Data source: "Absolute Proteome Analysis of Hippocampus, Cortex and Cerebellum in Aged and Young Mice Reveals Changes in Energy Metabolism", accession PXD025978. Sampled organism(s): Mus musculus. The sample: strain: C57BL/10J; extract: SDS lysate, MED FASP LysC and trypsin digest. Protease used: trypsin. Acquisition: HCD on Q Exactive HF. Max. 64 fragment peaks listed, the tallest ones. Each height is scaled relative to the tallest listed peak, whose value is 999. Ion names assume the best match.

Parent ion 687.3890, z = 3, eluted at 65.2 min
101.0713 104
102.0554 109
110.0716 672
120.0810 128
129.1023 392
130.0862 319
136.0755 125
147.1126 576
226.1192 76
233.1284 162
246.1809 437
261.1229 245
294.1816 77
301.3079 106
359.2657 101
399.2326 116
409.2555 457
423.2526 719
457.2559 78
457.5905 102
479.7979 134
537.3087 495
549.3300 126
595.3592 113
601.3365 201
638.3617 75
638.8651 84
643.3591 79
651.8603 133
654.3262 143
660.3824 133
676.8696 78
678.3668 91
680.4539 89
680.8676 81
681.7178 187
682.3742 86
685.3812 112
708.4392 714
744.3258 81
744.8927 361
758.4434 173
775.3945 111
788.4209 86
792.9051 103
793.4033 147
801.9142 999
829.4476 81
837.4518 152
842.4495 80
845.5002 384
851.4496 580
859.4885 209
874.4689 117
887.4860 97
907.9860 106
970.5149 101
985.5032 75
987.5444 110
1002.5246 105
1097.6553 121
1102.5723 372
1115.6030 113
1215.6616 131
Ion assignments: 147.11 = y1 +K, 246.18 = y2 +V, 359.27 = y3 +I, 758.44 = y7, 859.49 = y8 +T, 987.54 = y9 +Q, 1102.57 = y10 +D, 1215.66 = y11 +I, 399.23 = b3 +LER, 595.36 = b5 +PV, 708.44 = b6 +I, 845.50 = b7 +H, 423.25 = b7^2, 479.80 = b8^2 +I, 537.31 = b9^2 +D, 601.34 = b10^2 +Q, 651.86 = b11^2 +T, 744.89 = b13^2 +GE, 801.91 = b14^2 +N, 851.45 = b15^2 +V, 907.99 = b16^2 +I, 129.10 = y1-H2O, 130.09 = y1-NH3, 970.51 = y9-NH3, 792.91 = b14-H2O^2, 793.40 = b14-NH3^2, 681.72 = p-NH3^3, 101.07 = imm(Q), 102.06 = imm(E), 110.07 = imm(H)
Peptide matches:
1. LERPVIHIDQTGENVIVK (confidence 99%)
Modifications: none
Formula: C91H154N26O28
Precursor error: +1.3 ppm
Share of listed intensity explained: 70%
Bonds covered: 13 of 17
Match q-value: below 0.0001
Protein match: Amine oxidase [flavin-containing] B (Maob, Q8BW75)
Protein positions: 231-248
Observed mass: 2059.145 Da